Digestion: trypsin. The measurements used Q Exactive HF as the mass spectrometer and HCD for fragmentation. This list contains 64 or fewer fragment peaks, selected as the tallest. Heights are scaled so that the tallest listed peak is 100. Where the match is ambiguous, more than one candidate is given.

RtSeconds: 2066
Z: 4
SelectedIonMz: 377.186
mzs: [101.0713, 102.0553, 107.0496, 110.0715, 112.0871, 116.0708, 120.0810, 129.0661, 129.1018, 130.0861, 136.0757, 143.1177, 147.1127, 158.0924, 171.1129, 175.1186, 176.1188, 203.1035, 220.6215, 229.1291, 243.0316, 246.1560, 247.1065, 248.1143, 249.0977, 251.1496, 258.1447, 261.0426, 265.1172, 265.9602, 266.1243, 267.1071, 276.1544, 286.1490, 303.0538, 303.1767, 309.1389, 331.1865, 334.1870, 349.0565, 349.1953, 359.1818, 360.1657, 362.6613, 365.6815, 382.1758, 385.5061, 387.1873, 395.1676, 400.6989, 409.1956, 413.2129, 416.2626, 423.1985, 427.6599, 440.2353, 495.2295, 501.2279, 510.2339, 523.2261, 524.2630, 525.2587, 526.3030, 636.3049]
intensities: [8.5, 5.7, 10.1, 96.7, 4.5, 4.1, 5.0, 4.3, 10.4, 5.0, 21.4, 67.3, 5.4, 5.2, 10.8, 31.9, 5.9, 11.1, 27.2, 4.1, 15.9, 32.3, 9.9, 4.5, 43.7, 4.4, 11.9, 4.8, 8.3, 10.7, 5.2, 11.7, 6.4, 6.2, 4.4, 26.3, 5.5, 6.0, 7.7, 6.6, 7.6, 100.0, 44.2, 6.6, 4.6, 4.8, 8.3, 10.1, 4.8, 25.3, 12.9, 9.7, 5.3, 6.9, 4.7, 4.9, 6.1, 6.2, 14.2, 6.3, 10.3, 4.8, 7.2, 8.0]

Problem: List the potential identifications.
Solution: HEQAAVHMADGLAR
How sure: 0.98

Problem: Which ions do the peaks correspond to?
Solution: 101.0713 -> imm(Q); 102.0553 -> imm(E); 110.0715 -> imm(H); 112.0871 -> imm(R-17); 158.0924 -> y1-17; 175.1186 -> y1; 229.1291 -> y2-17; 246.1560 -> y2; 249.0977 -> b2-18; 267.1071 -> b2; 387.1873 -> b7^2+; 395.1676 -> b3; 416.2626 -> y4; 636.3049 -> b6

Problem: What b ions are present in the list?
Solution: b2, b3, b6 and b7.

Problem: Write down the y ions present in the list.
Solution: y1, y2 and y4.